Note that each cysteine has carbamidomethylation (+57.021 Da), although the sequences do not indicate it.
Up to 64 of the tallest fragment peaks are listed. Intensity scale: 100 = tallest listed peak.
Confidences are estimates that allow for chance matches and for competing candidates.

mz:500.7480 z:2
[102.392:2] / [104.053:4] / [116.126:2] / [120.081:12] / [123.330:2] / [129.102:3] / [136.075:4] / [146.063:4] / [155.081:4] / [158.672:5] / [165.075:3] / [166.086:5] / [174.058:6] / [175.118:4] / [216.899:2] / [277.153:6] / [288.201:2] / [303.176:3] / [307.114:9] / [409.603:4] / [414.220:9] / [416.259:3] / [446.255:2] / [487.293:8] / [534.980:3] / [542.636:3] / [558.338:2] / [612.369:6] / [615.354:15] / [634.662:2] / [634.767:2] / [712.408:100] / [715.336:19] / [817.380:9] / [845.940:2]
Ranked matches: {"[+42.0106]-MDPGAALQR": 0.99}
Formula: C41H69N13O14S | Error: +0.7 ppm | Backbone bonds with an ion: 8 of 8 | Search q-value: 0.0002 | Source protein: Ras-related protein Rab-12 (RAB12, Q6IQ22) | Position in protein: 1-9 | Taxon: Homo sapiens
Peak labels: 104.053 is imm(M) | 146.063 is a1 | 155.081 is PG internal | 174.058 is b1 | 175.118 is y1 | 303.176 is y2 | 414.220 is y8 2+ | 416.259 is y3 | 487.293 is y4 | 558.338 is y5 | 615.354 is y6 | 712.408 is y7

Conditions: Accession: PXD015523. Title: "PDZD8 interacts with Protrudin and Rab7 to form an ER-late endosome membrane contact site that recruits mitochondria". Derived from Homo sapiens. Sample details: strain: HCT116; material: cells; treatment: DSP crosslinking; extract: immunoprecipitation, on-bead tryptic digest. Protein digestion was performed with trypsin. Instrument used: Q Exactive Plus. Processing: isotope clusters collapsed and converted to charge 1; other peaks left as measured.